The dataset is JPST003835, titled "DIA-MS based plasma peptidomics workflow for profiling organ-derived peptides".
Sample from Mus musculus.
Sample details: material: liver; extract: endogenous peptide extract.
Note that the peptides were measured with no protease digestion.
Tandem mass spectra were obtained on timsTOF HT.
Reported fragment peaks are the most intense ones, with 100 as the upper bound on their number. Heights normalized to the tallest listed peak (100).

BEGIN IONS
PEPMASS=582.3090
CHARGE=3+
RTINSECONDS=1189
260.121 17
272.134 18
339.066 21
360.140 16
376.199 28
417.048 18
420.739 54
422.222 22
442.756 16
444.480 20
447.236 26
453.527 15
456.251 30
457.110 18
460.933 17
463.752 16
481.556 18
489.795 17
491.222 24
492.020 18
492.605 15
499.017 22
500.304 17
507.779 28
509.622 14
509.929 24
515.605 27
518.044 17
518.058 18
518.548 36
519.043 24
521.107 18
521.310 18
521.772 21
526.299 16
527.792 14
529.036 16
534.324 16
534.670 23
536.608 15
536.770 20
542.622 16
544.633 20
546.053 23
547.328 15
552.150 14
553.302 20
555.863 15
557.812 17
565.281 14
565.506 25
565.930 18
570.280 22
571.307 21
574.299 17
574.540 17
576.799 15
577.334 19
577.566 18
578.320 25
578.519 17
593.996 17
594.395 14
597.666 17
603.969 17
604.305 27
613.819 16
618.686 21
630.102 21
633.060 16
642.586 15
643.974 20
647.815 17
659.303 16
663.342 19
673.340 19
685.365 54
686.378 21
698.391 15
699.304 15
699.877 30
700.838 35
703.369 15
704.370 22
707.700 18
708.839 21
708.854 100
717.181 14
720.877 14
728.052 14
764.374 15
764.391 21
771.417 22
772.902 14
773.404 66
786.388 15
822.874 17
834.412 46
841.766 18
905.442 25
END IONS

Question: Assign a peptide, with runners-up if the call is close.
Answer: SLKSSLSHAMVIDSRN
Chance of being right: 0.99

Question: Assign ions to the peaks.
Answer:
272.134	y2-NH3
376.199	y3
420.739	b8^2+
456.251	b9^2+
491.222	y4
515.605	y14^3+
521.772	b10^2+
565.281	y10^2+
571.307	b11^2+
604.305	y5
685.365	b13^2+
686.378	b7-NH3
703.369	y6
708.854	y13^2+
764.391	y14-NH3^2+
772.902	y14^2+
834.412	y7
905.442	y8